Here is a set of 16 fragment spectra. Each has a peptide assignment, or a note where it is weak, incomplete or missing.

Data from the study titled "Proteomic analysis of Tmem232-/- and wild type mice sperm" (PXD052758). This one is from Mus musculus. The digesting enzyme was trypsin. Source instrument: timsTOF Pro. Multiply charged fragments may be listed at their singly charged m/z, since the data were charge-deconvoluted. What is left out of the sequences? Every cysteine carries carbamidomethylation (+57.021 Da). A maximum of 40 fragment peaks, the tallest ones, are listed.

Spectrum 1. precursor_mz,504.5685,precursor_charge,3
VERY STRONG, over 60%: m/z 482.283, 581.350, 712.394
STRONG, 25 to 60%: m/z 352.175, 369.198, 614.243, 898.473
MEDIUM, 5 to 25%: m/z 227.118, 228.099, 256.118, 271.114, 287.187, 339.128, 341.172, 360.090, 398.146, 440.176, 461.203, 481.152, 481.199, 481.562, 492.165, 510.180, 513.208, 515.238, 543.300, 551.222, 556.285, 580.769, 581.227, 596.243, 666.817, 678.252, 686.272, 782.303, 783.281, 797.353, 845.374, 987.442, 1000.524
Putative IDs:
#1 NSAEET[Dehydrated]WMVIHGR	less likely, 10%
#2 NS[Dehydrated]AEETWMVIHGR	less likely, 10%
#3 NSAE[Dehydrated]ETWMVIHGR	less likely, 10%
#4 NSAEE[Dehydrated]TWMVIHGR	less likely, 10%
Peak identities, taking the likeliest candidate:
m/z 352.18: y3-NH3
m/z 369.20: y3
m/z 482.28: y4
m/z 581.35: y5
m/z 614.24: b6
m/z 712.39: y6
m/z 782.30: b7-H2O
m/z 898.47: y7

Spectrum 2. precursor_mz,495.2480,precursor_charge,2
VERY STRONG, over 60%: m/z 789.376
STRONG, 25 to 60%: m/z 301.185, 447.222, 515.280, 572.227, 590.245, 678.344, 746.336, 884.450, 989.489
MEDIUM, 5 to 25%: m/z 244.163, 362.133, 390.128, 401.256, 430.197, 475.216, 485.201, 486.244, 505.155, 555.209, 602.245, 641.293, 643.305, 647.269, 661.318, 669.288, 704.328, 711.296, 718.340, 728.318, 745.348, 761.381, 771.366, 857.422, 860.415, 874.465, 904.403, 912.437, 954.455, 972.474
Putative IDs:
#1 DLT[Dehydrated]YDVGPK	highly likely, 85%
Modifications: dehydration on T3 | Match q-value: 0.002 | Species: Mus musculus
Peak identities:
m/z 244.16: y2
m/z 301.19: y3
m/z 362.13: int T[Dehydrated]YD
m/z 447.22: a4
m/z 475.22: b4
m/z 486.24: precursor-H2O(2+)
m/z 515.28: y5
m/z 572.23: b5-H2O
m/z 590.25: b5
m/z 661.32: y6-NH3
m/z 678.34: y6
m/z 718.34: a7
m/z 728.32: b7-H2O
m/z 746.34: b7
m/z 761.38: y7
m/z 874.47: y8
m/z 989.49: precursor

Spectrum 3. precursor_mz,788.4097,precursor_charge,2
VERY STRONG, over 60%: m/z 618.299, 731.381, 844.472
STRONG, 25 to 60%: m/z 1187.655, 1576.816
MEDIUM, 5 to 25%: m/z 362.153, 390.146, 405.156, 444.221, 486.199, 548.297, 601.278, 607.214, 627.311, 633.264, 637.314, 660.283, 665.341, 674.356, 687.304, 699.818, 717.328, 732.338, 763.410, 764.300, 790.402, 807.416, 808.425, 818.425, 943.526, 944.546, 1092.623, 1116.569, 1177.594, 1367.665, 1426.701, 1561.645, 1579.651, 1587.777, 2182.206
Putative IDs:
#1 LDCPFVLLPVCSR	almost certain, 99%
Modifications: only the fixed ones | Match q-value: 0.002 | Species: Mus musculus
Peak identities:
m/z 405.16: y3-NH3
m/z 486.20: b4
m/z 601.28: y5-NH3
m/z 618.30: y5
m/z 633.26: b5
m/z 665.34: y11-H2O(2+)
m/z 674.36: y11(2+)
m/z 731.38: y6
m/z 732.34: b6
m/z 844.47: y7
m/z 943.53: y8
m/z 1187.66: y10

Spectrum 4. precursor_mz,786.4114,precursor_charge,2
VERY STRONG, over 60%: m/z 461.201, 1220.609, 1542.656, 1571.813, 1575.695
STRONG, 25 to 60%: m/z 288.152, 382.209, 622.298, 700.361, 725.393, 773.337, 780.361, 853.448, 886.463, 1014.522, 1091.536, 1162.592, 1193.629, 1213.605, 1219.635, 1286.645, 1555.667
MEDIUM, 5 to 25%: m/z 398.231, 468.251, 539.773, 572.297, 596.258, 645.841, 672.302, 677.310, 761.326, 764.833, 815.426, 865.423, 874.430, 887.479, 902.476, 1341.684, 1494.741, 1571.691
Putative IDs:
#1 PAAIGPYSQAVQVDR	about even, 60%
Peak identities:
m/z 815.43: y7
m/z 902.48: y8
m/z 1162.59: y10
m/z 1571.81: precursor

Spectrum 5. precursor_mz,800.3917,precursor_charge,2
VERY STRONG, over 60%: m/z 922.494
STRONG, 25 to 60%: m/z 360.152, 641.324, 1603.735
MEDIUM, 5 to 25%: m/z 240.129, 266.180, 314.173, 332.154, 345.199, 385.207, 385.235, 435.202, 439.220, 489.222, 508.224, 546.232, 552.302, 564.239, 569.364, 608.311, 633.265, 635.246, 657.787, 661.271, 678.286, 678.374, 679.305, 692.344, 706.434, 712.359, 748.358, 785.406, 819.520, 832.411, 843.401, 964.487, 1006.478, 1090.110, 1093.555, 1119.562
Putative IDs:
#1 [Delta:H(2)C(2)]-EGFFGNPLAPNPADK	less likely, 35%
Peak identities:
m/z 332.15: a3
m/z 360.15: b3
m/z 546.23: b5-H2O
m/z 564.24: b5
m/z 641.32: y6
m/z 678.29: b6
m/z 712.36: y7
m/z 922.49: y9
m/z 1093.56: y11

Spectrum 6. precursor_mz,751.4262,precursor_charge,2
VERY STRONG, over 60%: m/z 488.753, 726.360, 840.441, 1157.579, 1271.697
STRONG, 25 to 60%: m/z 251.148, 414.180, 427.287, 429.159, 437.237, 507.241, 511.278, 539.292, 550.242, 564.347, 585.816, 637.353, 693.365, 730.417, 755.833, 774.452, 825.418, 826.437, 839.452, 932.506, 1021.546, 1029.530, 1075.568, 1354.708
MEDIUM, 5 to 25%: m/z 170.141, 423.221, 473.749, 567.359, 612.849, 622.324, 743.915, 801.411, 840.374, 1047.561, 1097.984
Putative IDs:
#1 LHFEALQHVPVLV	more likely than not, 70%
Peak identities:
m/z 251.15: b2
m/z 414.18: int HFE
m/z 427.29: y4
m/z 488.75: b8(2+)
m/z 693.37: b6-H2O
m/z 774.45: y7-NH3
m/z 839.45: b7
m/z 1075.57: b9
m/z 1271.70: b11

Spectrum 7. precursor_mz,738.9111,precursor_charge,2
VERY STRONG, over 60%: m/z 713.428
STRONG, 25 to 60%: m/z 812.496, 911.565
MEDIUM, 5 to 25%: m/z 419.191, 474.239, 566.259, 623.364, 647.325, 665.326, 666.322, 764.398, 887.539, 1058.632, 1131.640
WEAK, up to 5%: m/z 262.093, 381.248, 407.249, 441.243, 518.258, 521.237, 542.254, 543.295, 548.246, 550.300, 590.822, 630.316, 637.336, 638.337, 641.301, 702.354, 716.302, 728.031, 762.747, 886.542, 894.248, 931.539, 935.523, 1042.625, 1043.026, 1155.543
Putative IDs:
#1 GDVFFVVPGLVTAR	highly likely, 90%
Modifications: none | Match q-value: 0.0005 | Species: Mus musculus
Peak identities:
m/z 419.19: b4
m/z 548.25: b5-H2O
m/z 566.26: b5
m/z 637.34: a6
m/z 665.33: b6
m/z 713.43: y7
m/z 764.40: b7
m/z 812.50: y8
m/z 911.57: y9
m/z 1058.63: y10

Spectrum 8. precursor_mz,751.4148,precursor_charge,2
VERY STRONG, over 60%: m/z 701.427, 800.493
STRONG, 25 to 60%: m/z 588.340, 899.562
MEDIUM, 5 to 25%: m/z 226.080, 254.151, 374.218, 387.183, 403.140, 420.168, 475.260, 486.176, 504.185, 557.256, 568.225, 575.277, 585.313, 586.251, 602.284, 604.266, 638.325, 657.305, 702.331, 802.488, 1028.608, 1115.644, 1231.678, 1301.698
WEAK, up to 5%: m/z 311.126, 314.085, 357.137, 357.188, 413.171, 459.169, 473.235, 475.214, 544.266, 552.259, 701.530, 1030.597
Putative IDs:
#1 VTAN[Deamidated]SEVVIITAGAR	almost certain, 98%
Modifications: deamidation on N4 | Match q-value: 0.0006 | Species: Mus musculus
Peak identities:
m/z 254.15: b3-H2O
m/z 357.19: y4-NH3
m/z 374.22: y4
m/z 387.18: b4
m/z 475.26: y5
m/z 588.34: y6
m/z 701.43: y7
m/z 702.33: b7
m/z 800.49: y8
m/z 899.56: y9
m/z 1028.61: y10
m/z 1115.64: y11
m/z 1301.70: y13

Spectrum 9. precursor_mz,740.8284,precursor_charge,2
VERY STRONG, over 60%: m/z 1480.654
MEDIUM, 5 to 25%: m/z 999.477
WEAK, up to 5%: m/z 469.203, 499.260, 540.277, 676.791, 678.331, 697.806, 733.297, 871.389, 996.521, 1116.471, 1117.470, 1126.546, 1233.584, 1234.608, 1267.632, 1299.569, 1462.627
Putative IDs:
#1 SCPHPSETVVMSK, carrying a sodium ion in place of a proton (+21.982 Da) at an undetermined site	about even, 40%
Peak identities:
m/z 999.48: y9
m/z 1116.47: b10
m/z 1233.58: y11
m/z 1480.65: precursor

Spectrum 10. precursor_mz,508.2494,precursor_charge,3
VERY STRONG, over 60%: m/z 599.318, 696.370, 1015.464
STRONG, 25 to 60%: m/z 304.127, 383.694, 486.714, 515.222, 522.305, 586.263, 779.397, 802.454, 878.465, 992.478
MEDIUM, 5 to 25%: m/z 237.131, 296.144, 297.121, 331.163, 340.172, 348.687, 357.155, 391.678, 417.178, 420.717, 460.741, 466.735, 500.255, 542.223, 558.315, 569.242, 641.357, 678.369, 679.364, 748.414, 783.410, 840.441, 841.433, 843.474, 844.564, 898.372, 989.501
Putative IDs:
#1 NPTMAAPGSPSLSHR	about even, 45%
Peak identities:
m/z 304.13: int TMA
m/z 340.17: y6-NH3(2+)
m/z 348.69: y6(2+)
m/z 383.69: y7-NH3(2+)
m/z 420.72: y8(2+)
m/z 460.74: y9-NH3(2+)
m/z 515.22: b5
m/z 569.24: b6-NH3
m/z 586.26: b6
m/z 599.32: y5
m/z 678.37: y6-H2O
m/z 679.36: y6-NH3
m/z 696.37: y6
m/z 783.41: y7
m/z 840.44: y8

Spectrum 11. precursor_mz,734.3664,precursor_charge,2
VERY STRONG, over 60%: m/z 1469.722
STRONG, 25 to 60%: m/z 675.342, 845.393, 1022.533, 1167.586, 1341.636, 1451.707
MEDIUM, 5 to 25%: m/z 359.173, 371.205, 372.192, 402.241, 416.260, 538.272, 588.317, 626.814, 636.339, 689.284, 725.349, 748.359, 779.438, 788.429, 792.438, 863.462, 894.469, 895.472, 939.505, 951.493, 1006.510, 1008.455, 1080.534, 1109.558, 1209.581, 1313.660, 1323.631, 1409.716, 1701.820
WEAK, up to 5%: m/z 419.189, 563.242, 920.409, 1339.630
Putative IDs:
#1 GPFGSQDTYINIR	almost certain, 99%
Modifications: none | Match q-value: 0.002 | Species: Mus musculus
Peak identities:
m/z 359.17: b4
m/z 402.24: y3
m/z 689.28: b7
m/z 725.35: precursor-H2O(2+)
m/z 779.44: y6
m/z 894.47: y7
m/z 1022.53: y8
m/z 1109.56: y9
m/z 1313.66: y11

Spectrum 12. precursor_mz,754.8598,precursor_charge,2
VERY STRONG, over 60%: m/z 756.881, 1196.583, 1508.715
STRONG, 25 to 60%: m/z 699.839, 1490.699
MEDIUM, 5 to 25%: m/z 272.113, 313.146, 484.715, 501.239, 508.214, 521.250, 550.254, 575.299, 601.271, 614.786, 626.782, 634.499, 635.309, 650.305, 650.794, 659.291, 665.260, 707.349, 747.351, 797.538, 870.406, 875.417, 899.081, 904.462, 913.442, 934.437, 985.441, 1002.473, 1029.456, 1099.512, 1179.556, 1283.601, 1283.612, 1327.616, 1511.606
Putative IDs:
#1 PQSPPGAQGNWNQK	highly likely, 85%
Modifications: none | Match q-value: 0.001 | Species: Mus musculus
Peak identities:
m/z 313.15: b3
m/z 575.30: y4
m/z 635.31: b7
m/z 934.44: b10
m/z 985.44: y9-NH3
m/z 1002.47: y9
m/z 1099.51: y10
m/z 1179.56: y11-NH3
m/z 1196.58: y11
m/z 1283.61: y12
m/z 1508.72: precursor

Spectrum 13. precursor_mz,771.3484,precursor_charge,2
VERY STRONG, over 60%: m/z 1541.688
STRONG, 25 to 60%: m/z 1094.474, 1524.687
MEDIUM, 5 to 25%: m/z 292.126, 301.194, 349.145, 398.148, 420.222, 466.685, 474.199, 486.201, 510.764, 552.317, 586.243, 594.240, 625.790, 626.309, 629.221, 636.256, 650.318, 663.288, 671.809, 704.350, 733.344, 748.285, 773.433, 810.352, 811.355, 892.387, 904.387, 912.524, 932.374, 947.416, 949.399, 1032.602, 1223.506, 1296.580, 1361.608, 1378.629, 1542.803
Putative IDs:
#1 YQGVFHCAMETAK	almost certain, 99%
Modifications: only the fixed ones | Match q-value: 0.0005 | Species: Mus musculus
Peak identities:
m/z 292.13: b2
m/z 349.15: b3
m/z 474.20: y8(2+)
m/z 625.79: y11(2+)
m/z 650.32: y6
m/z 810.35: y7
m/z 892.39: b7
m/z 947.42: y8
m/z 1094.47: b9
m/z 1223.51: b10
m/z 1361.61: y12-NH3
m/z 1378.63: y12
m/z 1541.69: precursor

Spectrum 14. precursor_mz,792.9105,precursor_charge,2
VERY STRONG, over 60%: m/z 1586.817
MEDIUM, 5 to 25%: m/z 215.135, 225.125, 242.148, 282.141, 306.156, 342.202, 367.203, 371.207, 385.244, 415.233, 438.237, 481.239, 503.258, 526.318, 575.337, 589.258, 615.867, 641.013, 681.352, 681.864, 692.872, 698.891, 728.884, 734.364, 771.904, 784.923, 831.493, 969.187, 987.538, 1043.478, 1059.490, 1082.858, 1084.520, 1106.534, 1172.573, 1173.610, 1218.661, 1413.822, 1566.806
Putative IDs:
#1 EIGLLADEIEIYGK + a sodium ion in place of a proton (+21.982 Da) (site open)	about even, 40%
Peak identities:
m/z 215.14: a2
m/z 225.13: b2-H2O
m/z 282.14: b3-H2O
m/z 526.32: b5
m/z 734.36: b7
m/z 1059.49: y9
m/z 1172.57: y10

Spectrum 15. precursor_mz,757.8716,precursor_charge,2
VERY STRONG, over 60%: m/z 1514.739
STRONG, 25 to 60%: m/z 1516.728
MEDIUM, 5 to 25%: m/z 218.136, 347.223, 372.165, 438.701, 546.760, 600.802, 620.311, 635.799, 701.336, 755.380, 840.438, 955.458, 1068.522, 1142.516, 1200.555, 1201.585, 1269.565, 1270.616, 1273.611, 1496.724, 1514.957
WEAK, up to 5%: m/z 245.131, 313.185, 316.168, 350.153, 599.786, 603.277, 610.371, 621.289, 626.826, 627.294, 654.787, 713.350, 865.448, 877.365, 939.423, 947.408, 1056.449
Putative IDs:
#1 LMAMIDSVGPMTVK + a sodium ion in place of a proton (+21.982 Da) (site open)	highly likely, 90%
Species: Mus musculus
Peak identities:
m/z 245.13: b2
m/z 316.17: b3
m/z 347.22: y3
m/z 627.29: y12-NH3(2+)
m/z 635.80: y12(2+)
m/z 701.34: y13(2+)
m/z 955.46: y9
m/z 1068.52: y10
m/z 1269.57: b12
m/z 1270.62: y12
m/z 1514.74: precursor

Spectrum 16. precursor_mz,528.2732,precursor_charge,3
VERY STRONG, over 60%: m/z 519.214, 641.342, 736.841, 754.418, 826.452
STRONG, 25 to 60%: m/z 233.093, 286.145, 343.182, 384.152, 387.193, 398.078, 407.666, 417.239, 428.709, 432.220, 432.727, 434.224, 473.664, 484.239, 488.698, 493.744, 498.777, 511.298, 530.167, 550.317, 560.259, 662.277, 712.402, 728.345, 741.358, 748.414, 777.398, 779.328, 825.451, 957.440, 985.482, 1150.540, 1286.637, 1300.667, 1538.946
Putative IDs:
#1 SPVKWCALSHLER	highly likely, 90%
Modifications: only the fixed ones | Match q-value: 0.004
Peak identities:
m/z 286.15: y2-H2O
m/z 417.24: y3
m/z 484.24: y8-H2O(2+)
m/z 511.30: int PVKW
m/z 641.34: y5
m/z 754.42: y6
m/z 825.45: y7
m/z 985.48: y8